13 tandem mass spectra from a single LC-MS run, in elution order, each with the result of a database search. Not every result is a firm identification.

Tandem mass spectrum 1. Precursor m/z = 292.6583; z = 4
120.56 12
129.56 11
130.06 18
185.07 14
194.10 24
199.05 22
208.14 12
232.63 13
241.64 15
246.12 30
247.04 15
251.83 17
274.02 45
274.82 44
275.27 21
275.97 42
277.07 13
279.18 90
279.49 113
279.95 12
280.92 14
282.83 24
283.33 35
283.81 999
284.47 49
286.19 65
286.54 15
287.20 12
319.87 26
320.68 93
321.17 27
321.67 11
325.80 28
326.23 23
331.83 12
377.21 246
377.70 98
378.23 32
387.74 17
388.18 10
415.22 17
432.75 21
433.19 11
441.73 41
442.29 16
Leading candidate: REEIHQEVK
Estimated confidence: high
Annotation: 246.12 -> y2 | 320.68 -> y5(2+) | 377.21 -> y6(2+) | 441.73 -> y7(2+) | 286.19 -> b2

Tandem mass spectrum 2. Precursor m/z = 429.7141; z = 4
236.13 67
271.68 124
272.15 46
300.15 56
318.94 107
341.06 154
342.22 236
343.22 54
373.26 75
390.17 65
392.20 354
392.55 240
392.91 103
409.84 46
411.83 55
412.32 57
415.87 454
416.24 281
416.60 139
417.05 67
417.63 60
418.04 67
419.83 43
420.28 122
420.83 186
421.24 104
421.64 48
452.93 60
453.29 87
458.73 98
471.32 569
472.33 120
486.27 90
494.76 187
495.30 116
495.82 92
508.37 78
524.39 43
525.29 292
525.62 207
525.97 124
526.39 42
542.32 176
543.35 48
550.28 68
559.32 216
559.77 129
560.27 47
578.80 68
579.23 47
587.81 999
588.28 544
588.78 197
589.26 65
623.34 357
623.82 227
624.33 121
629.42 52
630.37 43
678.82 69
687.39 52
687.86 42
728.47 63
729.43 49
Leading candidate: KAAAEAGEENGKEHFK
Estimated confidence: high
Annotation: 494.76 -> y8(2+) | 559.32 -> y9(2+) | 587.81 -> y10(2+) | 392.20 -> y10(3+) | 623.34 -> y11(2+) | 415.87 -> y11(3+) | 687.86 -> y12(2+) | 342.22 -> b4 | 471.32 -> b5 | 542.32 -> b6 | 525.29 -> b6-NH3 | 420.28 -> b9-H2O(2+) | 472.33 -> b5 isotope

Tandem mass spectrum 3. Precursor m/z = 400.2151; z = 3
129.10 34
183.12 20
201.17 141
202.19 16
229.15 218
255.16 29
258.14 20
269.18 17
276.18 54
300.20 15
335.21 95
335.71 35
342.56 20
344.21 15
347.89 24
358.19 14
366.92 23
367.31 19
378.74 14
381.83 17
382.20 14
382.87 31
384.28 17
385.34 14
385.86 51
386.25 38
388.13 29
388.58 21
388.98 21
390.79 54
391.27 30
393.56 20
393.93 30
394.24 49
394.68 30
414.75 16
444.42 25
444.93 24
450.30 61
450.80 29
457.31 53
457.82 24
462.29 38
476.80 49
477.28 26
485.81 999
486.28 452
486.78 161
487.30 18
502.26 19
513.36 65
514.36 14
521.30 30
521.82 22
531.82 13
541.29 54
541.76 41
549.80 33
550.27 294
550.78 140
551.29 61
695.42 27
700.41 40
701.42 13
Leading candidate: VEAAKPTPEEK
Estimated confidence: high
Annotation: 276.18 -> y2 | 700.41 -> y6 | 450.30 -> y8(2+) | 485.81 -> y9(2+) | 550.27 -> y10(2+) | 229.15 -> b2 | 462.29 -> b9(2+) | 201.17 -> a2 | 701.42 -> y6 isotope

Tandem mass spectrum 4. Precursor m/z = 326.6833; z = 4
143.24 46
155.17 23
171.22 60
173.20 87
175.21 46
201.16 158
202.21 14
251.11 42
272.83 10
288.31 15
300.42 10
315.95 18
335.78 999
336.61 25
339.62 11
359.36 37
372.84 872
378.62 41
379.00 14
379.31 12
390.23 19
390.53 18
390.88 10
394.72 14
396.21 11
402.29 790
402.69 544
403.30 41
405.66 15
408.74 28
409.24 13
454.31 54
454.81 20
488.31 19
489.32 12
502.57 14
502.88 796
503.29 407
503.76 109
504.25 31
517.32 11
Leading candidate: VAEPPKGHEAIR
Estimated confidence: high
Annotation: 175.21 -> y1 | 359.36 -> y3 | 454.31 -> y8(2+) | 502.88 -> y9(2+) | 335.78 -> y9(3+) | 402.29 -> y11(3+) | 171.22 -> b2 | 408.74 -> b8(2+) | 143.24 -> a2

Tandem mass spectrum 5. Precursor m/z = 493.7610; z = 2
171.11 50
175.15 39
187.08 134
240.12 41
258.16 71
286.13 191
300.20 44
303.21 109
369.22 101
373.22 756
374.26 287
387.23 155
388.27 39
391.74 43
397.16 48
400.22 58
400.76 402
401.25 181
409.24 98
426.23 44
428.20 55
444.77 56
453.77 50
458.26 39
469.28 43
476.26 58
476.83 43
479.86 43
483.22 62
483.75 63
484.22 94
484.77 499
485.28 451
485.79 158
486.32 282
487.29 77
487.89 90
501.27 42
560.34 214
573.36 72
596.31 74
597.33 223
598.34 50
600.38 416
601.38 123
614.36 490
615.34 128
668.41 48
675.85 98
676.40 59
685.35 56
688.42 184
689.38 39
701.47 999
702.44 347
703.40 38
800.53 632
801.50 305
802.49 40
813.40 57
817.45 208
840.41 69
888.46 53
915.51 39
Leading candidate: ADVTNLPEK
Estimated confidence: high
Annotation: 373.22 -> y3 | 486.32 -> y4 | 600.38 -> y5 | 701.47 -> y6 | 800.53 -> y7 | 400.76 -> y7(2+) | 915.51 -> y8 | 458.26 -> y8(2+) | 187.08 -> b2 | 286.13 -> b3 | 387.23 -> b4 | 501.27 -> b5 | 614.36 -> b6 | 840.41 -> b8 | 469.28 -> y4-NH3 | 369.22 -> b4-H2O | 483.22 -> b5-H2O | 484.22 -> b5-NH3 | 596.31 -> b6-H2O | 597.33 -> b6-NH3 | 484.77 -> prec-H2O(2+) | 388.27 -> b4 isotope | 487.29 -> y4 isotope | 598.34 -> b6-NH3 isotope | 601.38 -> y5 isotope | 615.34 -> b6 isotope | 702.44 -> y6 isotope | 801.50 -> y7 isotope

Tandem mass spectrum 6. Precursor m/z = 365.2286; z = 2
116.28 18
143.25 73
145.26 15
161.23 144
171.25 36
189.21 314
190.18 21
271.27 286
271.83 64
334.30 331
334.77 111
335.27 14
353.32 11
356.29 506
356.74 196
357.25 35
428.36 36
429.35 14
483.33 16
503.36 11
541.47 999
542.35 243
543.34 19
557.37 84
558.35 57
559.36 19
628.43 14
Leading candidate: TSPIALK
Estimated confidence: medium
Annotation: 541.47 -> y5 | 271.27 -> y5(2+) | 189.21 -> b2 | 171.25 -> b2-H2O | 161.23 -> a2 | 356.29 -> prec-H2O(2+) | 542.35 -> y5 isotope

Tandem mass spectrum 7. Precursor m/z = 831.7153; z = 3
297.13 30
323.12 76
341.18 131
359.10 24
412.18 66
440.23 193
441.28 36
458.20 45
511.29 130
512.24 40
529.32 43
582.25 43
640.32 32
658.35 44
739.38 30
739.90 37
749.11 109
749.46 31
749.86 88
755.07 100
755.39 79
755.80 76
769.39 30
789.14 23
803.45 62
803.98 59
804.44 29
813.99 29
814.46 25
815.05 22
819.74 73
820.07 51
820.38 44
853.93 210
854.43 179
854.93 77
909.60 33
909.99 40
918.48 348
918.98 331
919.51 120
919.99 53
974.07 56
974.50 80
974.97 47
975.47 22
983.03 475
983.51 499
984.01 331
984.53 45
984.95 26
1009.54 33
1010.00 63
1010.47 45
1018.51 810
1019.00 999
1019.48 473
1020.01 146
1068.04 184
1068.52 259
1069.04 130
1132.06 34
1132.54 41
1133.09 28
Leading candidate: ETQVAEETQNTVATESNNEDRK
Estimated confidence: fairly high
Annotation: 739.38 -> y13(2+) | 803.45 -> y14(2+) | 853.93 -> y15(2+) | 918.48 -> y16(2+) | 983.03 -> y17(2+) | 1018.51 -> y18(2+) | 1068.04 -> y19(2+) | 1132.06 -> y20(2+) | 755.07 -> y20(3+) | 359.10 -> b3 | 458.20 -> b4 | 658.35 -> b6 | 341.18 -> b3-H2O | 440.23 -> b4-H2O | 511.29 -> b5-H2O | 640.32 -> b6-H2O | 769.39 -> b7-H2O

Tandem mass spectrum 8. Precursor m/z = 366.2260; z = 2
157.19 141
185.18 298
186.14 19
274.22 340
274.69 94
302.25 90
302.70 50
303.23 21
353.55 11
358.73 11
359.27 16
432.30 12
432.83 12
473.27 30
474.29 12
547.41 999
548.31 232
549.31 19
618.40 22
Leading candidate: LAPFGVK
Estimated confidence: fairly high
Annotation: 303.23 -> y3 | 547.41 -> y5 | 274.22 -> y5(2+) | 618.40 -> y6 | 185.18 -> b2 | 157.19 -> a2 | 548.31 -> y5 isotope

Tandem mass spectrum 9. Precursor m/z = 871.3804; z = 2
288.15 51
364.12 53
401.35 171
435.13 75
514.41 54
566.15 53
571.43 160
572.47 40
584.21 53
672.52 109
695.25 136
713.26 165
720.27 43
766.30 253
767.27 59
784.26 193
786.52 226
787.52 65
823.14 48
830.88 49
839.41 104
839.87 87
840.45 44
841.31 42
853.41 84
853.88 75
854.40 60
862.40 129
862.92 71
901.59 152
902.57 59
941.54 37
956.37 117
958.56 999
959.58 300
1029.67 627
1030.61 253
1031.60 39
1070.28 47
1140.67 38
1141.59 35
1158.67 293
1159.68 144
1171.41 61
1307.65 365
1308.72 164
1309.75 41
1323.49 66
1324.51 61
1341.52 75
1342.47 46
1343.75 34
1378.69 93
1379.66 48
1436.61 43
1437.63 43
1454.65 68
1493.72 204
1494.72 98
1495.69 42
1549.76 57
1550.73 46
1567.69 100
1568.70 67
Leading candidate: TM[+15.9949]DAC[+45.9877]EAGDNTGLLLR
Estimated confidence: fairly high
Annotation: 288.15 -> y2 | 401.35 -> y3 | 514.41 -> y4 | 571.43 -> y5 | 672.52 -> y6 | 786.52 -> y7 | 901.59 -> y8 | 958.56 -> y9 | 1029.67 -> y10 | 1158.67 -> y11 | 1307.65 -> y12 | 1378.69 -> y13 | 1493.72 -> y14 | 364.12 -> b3 | 435.13 -> b4 | 584.21 -> b5 | 713.26 -> b6 | 784.26 -> b7 | 841.31 -> b8 | 956.37 -> b9 | 1070.28 -> b10 | 1171.41 -> b11 | 1341.52 -> b13 | 1454.65 -> b14 | 1567.69 -> b15 | 941.54 -> y9-NH3 | 1140.67 -> y11-H2O | 566.15 -> b5-H2O | 695.25 -> b6-H2O | 766.30 -> b7-H2O | 1323.49 -> b13-H2O | 1436.61 -> b14-H2O | 1437.63 -> b14-NH3 | 1549.76 -> b15-H2O | 862.40 -> prec-H2O(2+) | 572.47 -> y5 isotope | 787.52 -> y7 isotope | 902.57 -> y8 isotope | 959.58 -> y9 isotope | 1030.61 -> y10 isotope | 1159.68 -> y11 isotope | 1308.72 -> y12 isotope | 1342.47 -> b13 isotope | 1379.66 -> y13 isotope | 1494.72 -> y14 isotope | 1568.70 -> b15 isotope

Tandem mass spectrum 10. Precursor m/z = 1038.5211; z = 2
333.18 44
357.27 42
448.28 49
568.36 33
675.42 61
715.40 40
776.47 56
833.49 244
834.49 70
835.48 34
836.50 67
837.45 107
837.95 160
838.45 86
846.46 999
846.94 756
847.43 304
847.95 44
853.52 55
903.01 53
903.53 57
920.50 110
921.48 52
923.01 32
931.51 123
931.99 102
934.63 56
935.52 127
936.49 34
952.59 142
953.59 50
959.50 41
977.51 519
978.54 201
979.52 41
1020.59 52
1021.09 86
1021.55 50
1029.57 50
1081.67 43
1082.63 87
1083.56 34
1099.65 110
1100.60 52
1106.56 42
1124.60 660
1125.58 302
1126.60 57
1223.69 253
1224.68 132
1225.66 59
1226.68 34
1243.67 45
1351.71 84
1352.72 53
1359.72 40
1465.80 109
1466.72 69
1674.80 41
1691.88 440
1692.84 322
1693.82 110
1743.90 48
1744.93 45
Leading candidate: LTGLPENQVFGSGTNLDSAR
Estimated confidence: high
Annotation: 333.18 -> y3 | 448.28 -> y4 | 675.42 -> y6 | 776.47 -> y7 | 833.49 -> y8 | 920.50 -> y9 | 977.51 -> y10 | 1124.60 -> y11 | 1223.69 -> y12 | 1351.71 -> y13 | 1465.80 -> y14 | 1691.88 -> y16 | 846.46 -> y16(2+) | 903.01 -> y17(2+) | 931.51 -> y18(2+) | 853.52 -> b8 | 952.59 -> b9 | 1099.65 -> b10 | 1243.67 -> b12 | 1743.90 -> b17 | 903.53 -> y9-NH3 | 959.50 -> y10-H2O | 1106.56 -> y11-H2O | 1674.80 -> y16-NH3 | 837.45 -> y16-H2O(2+) | 836.50 -> b8-NH3 | 934.63 -> b9-H2O | 935.52 -> b9-NH3 | 1081.67 -> b10-H2O | 1082.63 -> b10-NH3 | 357.27 -> a4 | 1029.57 -> prec-H2O(2+) | 834.49 -> y8 isotope | 921.48 -> y9 isotope | 936.49 -> b9-NH3 isotope | 953.59 -> b9 isotope | 978.54 -> y10 isotope | 1083.56 -> b10-NH3 isotope | 1100.60 -> b10 isotope | 1125.58 -> y11 isotope | 1224.68 -> y12 isotope | 1352.72 -> y13 isotope | 1466.72 -> y14 isotope | 1692.84 -> y16 isotope | 1744.93 -> b17 isotope

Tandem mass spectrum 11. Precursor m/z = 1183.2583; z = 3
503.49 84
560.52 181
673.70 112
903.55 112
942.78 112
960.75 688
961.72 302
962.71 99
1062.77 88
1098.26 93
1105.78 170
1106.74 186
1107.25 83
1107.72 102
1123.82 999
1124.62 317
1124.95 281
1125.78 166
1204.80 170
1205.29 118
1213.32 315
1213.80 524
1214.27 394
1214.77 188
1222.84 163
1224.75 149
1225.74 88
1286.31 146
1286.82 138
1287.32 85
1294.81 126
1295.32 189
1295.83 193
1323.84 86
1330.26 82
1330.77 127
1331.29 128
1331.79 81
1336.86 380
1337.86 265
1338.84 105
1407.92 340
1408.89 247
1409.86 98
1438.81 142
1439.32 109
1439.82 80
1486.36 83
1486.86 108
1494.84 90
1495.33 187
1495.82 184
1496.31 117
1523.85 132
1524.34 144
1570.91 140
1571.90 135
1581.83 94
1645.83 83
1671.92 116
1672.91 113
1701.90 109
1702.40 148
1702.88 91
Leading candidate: LMEQAGYSESKPLDLTLTYANVYGTELGDQLK
Estimated confidence: fairly high
Annotation: 503.49 -> y4 | 560.52 -> y5 | 673.70 -> y6 | 903.55 -> y8 | 960.75 -> y9 | 1123.82 -> y10 | 1222.84 -> y11 | 1336.86 -> y12 | 1407.92 -> y13 | 1570.91 -> y14 | 1671.92 -> y15 | 1224.75 -> b11 | 1213.32 -> b22(2+) | 1294.81 -> b23(2+) | 1494.84 -> b27(2+) | 1106.74 -> b20(2+) or y10-NH3 | 961.72 -> y9 isotope | 1124.62 -> y10 isotope | 1225.74 -> b11 isotope | 1337.86 -> y12 isotope | 1408.89 -> y13 isotope | 1571.90 -> y14 isotope | 1672.91 -> y15 isotope

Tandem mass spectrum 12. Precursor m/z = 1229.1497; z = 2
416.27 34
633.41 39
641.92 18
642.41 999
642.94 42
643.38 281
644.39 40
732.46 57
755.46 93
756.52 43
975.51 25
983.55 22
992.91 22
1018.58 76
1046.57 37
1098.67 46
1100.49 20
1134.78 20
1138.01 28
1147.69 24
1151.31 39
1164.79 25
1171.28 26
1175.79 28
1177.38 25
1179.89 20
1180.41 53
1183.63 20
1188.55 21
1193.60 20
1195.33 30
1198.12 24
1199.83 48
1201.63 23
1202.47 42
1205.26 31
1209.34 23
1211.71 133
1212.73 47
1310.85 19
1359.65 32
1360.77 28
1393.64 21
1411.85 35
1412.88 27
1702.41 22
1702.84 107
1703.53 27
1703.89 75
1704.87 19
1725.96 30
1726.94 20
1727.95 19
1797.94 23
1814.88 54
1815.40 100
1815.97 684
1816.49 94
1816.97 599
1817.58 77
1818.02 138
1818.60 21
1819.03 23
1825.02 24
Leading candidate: (-17.03)-QPDVPIVGDAATVLDDLIPEIQR
Estimated confidence: high
Annotation: 416.27 -> y3 | 642.41 -> y5 | 755.46 -> y6 | 983.55 -> y8 | 1098.67 -> y9 | 1211.71 -> y10 | 1411.85 -> y12 | 1725.96 -> y16 | 1825.02 -> y17 | 633.41 -> b6 | 732.46 -> b7 | 975.51 -> b10 | 1046.57 -> b11 | 1147.69 -> b12 | 1359.65 -> b14 | 1702.84 -> b17 | 1815.97 -> b18 | 1797.94 -> b18-H2O | 756.52 -> y6 isotope | 1212.73 -> y10 isotope | 1360.77 -> b14 isotope | 1412.88 -> y12 isotope | 1726.94 -> y16 isotope

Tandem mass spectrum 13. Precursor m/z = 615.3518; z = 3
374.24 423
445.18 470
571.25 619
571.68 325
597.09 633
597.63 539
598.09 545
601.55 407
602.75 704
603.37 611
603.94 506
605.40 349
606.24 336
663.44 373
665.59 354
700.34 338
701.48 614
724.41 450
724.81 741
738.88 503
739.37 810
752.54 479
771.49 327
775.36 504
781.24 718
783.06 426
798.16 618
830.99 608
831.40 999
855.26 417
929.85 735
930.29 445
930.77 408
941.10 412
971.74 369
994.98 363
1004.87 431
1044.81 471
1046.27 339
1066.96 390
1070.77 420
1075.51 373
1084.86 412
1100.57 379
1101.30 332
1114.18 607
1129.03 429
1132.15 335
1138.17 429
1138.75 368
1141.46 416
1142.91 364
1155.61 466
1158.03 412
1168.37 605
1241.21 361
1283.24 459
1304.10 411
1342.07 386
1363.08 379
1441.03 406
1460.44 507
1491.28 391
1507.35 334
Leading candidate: LAVIGAGAVGSTLAFAAAQR
Estimated confidence: fairly high
Annotation: 374.24 -> y3 | 445.18 -> y4 | 663.44 -> y6 | 724.81 -> y16(2+) | 781.24 -> y17(2+) | 752.54 -> b9 | 700.34 -> b16(2+) | 771.49 -> b18(2+)

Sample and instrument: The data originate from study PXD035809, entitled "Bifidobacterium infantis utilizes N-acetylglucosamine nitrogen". Species in the dataset: Bifidobacterium longum subsp. infantis and Bifidobacterium longum subsp. infantis ATCC 15697 = JCM 1222 = DSM 20088. Sample conditions: strain: ATCC 15697 (UMA 272); material: cells; medium: modified MRS with L-cysteine 0.03% only; time: mid-exponential phase. Digestion: trypsin. The mass spectrometer used for acquisition was Orbitrap Fusion. Fragment masses are of low resolution, good to about 0.5 m/z.